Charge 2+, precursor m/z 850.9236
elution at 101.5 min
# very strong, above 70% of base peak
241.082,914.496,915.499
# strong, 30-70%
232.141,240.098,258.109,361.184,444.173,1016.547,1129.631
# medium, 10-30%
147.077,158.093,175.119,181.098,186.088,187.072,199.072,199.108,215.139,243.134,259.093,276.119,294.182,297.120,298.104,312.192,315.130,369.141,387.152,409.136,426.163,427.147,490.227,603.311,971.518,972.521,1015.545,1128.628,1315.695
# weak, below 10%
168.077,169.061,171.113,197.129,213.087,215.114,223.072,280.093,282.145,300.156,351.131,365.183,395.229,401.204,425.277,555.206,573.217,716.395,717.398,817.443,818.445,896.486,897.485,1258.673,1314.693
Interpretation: [Acetyl]-SEQGELTPTILEEGR
Reliability: almost certain, 99%
Precursor mass error: +3.6 ppm; Backbone bonds with an ion: 13 of 14
Fragment matches: 158.093 y1-NH3+, 169.061 internal-GE-H2O, 171.113 internal-TP-CO, 175.119 y1+, 181.098 internal-TP-H2O, 186.088 internal-QG, 187.072 internal-GE, 197.129 internal-LT-H2O, 199.108 internal-TP, 215.114 y2-NH3+, 215.139 internal-LT, 232.141 y2+, 240.098 internal-EQ-H2O, 241.082 b2-H2O+, 243.134 internal-EL, 258.109 internal-EQ, 259.093 b2+, 282.145 internal-GEL-H2O, 294.182 internal-LTP-H2O, 297.120 internal-EQG-H2O, 300.156 internal-GEL, 312.192 internal-LTP, 315.130 internal-EQG, 361.184 y3+, 369.141 b3-H2O+, 387.152 b3+, 401.204 internal-GELT, 425.277 internal-PTIL, 426.163 b4-H2O+, 427.147 b4-NH3+, 444.173 b4+, 490.227 y4+, 555.206 b5-H2O+, 573.217 b5+, 603.311 y5+, 716.395 y6+, 817.443 y7+, 896.486 y8-H2O+, 897.485 y8-H2O+ isotope, 914.496 y8+, 1015.545 y9+, 1128.628 y10+, 1314.693 y12+

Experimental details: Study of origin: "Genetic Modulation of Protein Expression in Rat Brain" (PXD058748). The sample is from Rattus norvegicus. Proteins were cut into peptides with trypsin. The peptide ions were fragmented by HCD; the mass spectrometer was Orbitrap Fusion.